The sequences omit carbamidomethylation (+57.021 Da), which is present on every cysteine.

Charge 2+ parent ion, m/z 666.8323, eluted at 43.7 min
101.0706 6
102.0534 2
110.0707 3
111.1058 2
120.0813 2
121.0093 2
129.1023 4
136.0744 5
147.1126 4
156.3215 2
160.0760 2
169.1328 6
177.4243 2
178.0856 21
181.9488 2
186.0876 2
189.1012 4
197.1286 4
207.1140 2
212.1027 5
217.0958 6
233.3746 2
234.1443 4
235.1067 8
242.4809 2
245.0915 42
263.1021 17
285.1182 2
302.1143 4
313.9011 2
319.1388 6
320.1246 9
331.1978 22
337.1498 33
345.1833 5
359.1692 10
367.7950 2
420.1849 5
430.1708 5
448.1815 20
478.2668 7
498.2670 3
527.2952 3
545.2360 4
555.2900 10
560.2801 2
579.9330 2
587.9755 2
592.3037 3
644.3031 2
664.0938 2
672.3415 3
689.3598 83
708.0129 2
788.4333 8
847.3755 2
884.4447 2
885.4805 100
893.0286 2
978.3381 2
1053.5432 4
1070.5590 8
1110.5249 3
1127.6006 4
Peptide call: [+42.0106]-YGGQPVPNFPSK
Probability: 99%
Runners-up: -
Formula: C62H89N15O18
Theoretical neutral mass: 1331.6510 Da
Precursor mass error: -0.7 ppm
Bond coverage: 10 of 11
Protein: Filamin-A (FLNA, P21333)
Protein positions: 1235-1246
Annotated peaks: y8 (885.4805), y6 (689.3598), b2-H2O (245.0915), y3 (331.1978), a1 (178.0856), b4 (448.1815), b2 (263.1021), y11-H2O 2+ (555.2900), PNF internal (359.1692), b3 (320.1246), a2 (235.1067), y10 (1070.5590), y7 (788.4333), y4 (478.2668), PV-CO internal (169.1328), imm(Q) (101.0706), imm(Y) (136.0744), b4-H2O (430.1708), PN internal (212.1027), a4 (420.1849), y6 2+ (345.1833), b3-H2O (302.1143), y1 (147.1126), y10-NH3 (1053.5432), y1-H2O (129.1023), PV internal (197.1286), y2 (234.1443), b5 (545.2360), y9-H2O 2+ (498.2670), y6-NH3 (672.3415), y5 (592.3037), GQ internal (186.0876), imm(F) (120.0813), b6 (644.3031)

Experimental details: The analysed material came from Homo sapiens. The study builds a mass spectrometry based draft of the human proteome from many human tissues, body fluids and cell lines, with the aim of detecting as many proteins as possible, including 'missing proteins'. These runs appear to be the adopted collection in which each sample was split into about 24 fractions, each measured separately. Proteins were cut into peptides with trypsin. Fragmented by HCD.